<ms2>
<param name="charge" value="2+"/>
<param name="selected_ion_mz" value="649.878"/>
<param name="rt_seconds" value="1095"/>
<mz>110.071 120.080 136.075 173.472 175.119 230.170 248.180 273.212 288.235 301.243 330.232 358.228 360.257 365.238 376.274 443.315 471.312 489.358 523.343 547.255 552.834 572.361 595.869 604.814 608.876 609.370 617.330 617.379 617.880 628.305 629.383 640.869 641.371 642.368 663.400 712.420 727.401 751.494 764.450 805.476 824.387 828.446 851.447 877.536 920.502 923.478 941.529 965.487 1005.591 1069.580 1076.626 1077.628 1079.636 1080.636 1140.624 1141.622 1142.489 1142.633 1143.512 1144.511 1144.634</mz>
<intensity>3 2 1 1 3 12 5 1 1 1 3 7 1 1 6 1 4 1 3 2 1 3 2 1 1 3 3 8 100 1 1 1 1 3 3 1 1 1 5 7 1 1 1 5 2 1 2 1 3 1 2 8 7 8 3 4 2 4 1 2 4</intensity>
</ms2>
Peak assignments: 376.274: y1 +K[TMT6plex] | 523.343: y2 +F | 727.401: y4 +GM[Oxidation] | 828.446: y5 +T | 941.529: y6 +L | 358.228: b1 +[TMT6plex]-Q | 471.312: b2 +L | 572.361: b3 +T | 629.383: b4 +G | 923.478: b6 +M[Oxidation]F | 663.400: y4-CH4SO | 764.450: y5-CH4SO | 877.536: y6-CH4SO | 712.420: b5-CH4SO | 330.232: a1 | 443.315: a2 | 617.880: precursor-CH4SO^2 | 640.869: precursor-H2O^2 | 641.371: precursor-NH3^2 | 120.080: F immonium | 230.170: cleaved tag
Proposed peptides:
1. [TMT6plex]-QLTGM[Oxidation]FK[TMT6plex], 90%
Modified residues: a TMT 6/10/11-plex tag on the N-terminus, oxidation on M5 and a TMT 6/10/11-plex tag on K7 | Chemical formula: C53[13C]8H101N11[15N]2O15S | Matched intensity: 60% | Bond coverage: 6 of 6 | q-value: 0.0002 | Protein: Allergen Asp f 4 (CTHT_0055620, G0SC22) | Location: 160-166 | Stretches of unproven order: none

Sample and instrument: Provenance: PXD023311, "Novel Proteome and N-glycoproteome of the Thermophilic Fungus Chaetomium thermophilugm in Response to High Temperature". The sample derives from Thermochaetoides thermophila. The sample: strain: CGMCC 3.17990; material: mycelium; medium: CCM medium; time: 3 days growth; temperature: 30, 50 and 55 °C mixed in one TMT set; fraction: 10. The digesting enzyme was trypsin. Fragmentation by HCD; spectra measured on Q Exactive Plus.